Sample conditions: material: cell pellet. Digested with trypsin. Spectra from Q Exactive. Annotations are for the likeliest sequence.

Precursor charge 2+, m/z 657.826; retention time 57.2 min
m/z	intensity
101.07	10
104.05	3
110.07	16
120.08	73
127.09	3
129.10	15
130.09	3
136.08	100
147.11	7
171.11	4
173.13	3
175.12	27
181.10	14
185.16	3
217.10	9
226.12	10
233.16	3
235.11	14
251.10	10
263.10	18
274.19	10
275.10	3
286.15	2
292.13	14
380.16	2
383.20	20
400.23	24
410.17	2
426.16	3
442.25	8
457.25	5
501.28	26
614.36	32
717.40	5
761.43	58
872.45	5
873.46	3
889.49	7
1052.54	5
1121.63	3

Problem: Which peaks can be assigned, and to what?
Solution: 175.12 -> y1 +R, 400.23 -> y3 +PQ, 501.28 -> y4 +T, 614.36 -> y5 +I, 761.43 -> y6 +F, 889.49 -> y7 +Q, 263.10 -> b2 +FD, 426.16 -> b3 +Y, 286.15 -> y2-NH3, 383.20 -> y3-NH3, 235.11 -> a2, 226.12 -> internal PQ, 292.13 -> internal YQ, 101.07 -> immonium Q, 120.08 -> immonium F, 136.08 -> immonium Y

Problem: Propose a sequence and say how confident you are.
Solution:
  FDYQFITPQR (confident)

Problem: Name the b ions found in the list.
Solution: b2 and b3.

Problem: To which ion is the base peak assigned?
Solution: The peak at m/z 136.08 comes from immonium Y, that is, the immonium ion of tyrosine.

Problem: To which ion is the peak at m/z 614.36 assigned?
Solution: The peak at m/z 614.36 is the ion y5, which here means the last 5 residues (ITPQR), charge 1+.